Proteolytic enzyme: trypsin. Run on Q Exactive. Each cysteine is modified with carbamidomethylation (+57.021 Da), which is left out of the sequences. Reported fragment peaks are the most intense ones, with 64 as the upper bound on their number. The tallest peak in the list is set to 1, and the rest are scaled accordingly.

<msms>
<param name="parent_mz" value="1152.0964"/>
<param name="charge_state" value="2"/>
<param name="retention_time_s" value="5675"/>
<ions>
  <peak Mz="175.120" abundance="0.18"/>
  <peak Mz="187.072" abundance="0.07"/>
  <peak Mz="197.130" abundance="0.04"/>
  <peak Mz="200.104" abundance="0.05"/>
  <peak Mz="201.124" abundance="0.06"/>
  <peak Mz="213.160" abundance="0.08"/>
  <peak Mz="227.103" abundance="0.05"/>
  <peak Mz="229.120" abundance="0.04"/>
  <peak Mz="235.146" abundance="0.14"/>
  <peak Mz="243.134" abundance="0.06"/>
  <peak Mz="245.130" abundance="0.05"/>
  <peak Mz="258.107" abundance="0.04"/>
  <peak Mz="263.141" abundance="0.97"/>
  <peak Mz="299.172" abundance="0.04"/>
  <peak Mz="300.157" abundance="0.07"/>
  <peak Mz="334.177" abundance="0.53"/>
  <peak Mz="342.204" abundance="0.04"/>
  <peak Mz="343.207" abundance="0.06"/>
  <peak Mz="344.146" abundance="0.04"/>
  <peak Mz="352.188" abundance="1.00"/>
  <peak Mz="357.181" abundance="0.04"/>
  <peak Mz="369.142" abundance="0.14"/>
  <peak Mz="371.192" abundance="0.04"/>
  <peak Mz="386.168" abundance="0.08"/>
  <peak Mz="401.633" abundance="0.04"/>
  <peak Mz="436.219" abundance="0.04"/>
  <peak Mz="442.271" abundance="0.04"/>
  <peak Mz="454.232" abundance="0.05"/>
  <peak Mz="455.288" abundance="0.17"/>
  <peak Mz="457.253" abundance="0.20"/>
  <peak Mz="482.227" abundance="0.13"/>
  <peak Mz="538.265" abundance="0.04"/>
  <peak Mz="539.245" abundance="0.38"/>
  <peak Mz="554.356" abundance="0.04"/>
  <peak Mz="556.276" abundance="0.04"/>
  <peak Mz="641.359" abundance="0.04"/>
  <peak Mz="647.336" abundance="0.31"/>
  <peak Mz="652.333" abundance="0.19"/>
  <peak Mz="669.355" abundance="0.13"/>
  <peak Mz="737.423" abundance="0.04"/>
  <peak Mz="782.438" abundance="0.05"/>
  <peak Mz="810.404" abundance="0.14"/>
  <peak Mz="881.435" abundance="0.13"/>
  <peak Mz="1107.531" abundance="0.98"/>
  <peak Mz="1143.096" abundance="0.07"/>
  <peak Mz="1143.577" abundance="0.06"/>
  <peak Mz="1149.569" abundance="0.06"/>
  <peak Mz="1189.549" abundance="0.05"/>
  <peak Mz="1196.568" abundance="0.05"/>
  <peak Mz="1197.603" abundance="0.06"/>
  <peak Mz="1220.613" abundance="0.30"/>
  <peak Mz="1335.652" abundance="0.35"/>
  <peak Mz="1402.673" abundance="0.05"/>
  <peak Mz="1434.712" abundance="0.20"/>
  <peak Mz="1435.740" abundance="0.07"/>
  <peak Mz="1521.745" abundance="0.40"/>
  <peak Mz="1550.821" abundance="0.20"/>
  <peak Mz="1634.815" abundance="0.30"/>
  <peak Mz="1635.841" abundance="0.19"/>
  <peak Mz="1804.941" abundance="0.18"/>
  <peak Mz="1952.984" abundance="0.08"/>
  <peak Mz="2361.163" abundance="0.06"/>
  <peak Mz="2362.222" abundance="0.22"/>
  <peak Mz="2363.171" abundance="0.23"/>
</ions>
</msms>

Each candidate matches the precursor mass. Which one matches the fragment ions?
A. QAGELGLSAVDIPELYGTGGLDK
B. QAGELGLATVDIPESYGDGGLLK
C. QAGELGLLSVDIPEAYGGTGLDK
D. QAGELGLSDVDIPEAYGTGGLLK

C.

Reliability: 99%
Fragment assignments: 647.336 [y7+] | 810.404 [y8+] | 881.435 [y9+] | 1107.531 [y11+] | 1220.613 [y12+] | 1335.652 [y13+] | 1434.712 [y14+] | 1521.745 [y15+] | 1634.815 [y16+] | 1804.941 [y18+] | 200.104 [b2+] | 386.168 [b4+] | 556.276 [b6+] | 669.355 [b7+] | 782.438 [b8+] | 369.142 [b4-NH3+] | 482.227 [b5-NH3+] | 538.265 [b6-H2O+] | 539.245 [b6-NH3+] | 652.333 [b7-NH3+] | 641.359 [a7+] | 1143.096 [prec-H2O++] | 1143.577 [prec-NH3++] | 187.072 [internal GE] | 201.124 [internal LS] | 227.103 [internal PE] | 229.120 [internal DI] | 243.134 [internal EL] | 258.107 [internal AGE] | 300.157 [internal GEL] | 371.192 [internal AGEL]